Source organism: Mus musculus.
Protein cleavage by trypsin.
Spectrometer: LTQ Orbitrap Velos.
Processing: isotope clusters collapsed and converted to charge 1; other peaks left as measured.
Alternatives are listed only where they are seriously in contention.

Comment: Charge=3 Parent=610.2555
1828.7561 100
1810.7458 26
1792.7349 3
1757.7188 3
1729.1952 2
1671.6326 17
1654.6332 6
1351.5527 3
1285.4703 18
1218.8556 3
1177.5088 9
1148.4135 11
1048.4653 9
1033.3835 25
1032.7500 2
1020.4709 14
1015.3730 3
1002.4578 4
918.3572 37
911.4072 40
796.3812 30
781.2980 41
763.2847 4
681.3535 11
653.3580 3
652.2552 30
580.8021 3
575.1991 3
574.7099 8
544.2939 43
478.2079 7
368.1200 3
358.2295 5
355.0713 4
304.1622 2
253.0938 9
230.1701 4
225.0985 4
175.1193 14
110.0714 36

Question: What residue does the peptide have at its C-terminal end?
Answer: The residue is arginine (R).

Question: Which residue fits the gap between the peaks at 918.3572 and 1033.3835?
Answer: It works out to 115.0263, which fits aspartate (D) (residue mass 115.0269).

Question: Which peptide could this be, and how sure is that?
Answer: (+229.16)-QADHDDHEC(+71.04)C(+71.04)ER (99%)

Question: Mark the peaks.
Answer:
- 175.1193: y1
- 304.1622: y2
- 478.2079: y3
- 652.2552: y4
- 781.2980: y5
- 918.3572: y6
- 1033.3835: y7
- 1148.4135: y8
- 574.7099: y8^2+
- 1285.4703: y9
- 358.2295: b1
- 544.2939: b3
- 681.3535: b4
- 796.3812: b5
- 911.4072: b6
- 1048.4653: b7
- 1177.5088: b8
- 1351.5527: b9
- 1654.6332: b11
- 763.2847: y5-H2O
- 1015.3730: y7-H2O
- 653.3580: a4
- 1020.4709: a7
- 1828.7561: p
- 225.0985: int(DH-CO)
- 253.0938: int(DH)
- 368.1200: int(DHD)
- 110.0714: imm(H)
- 230.1701: intact tag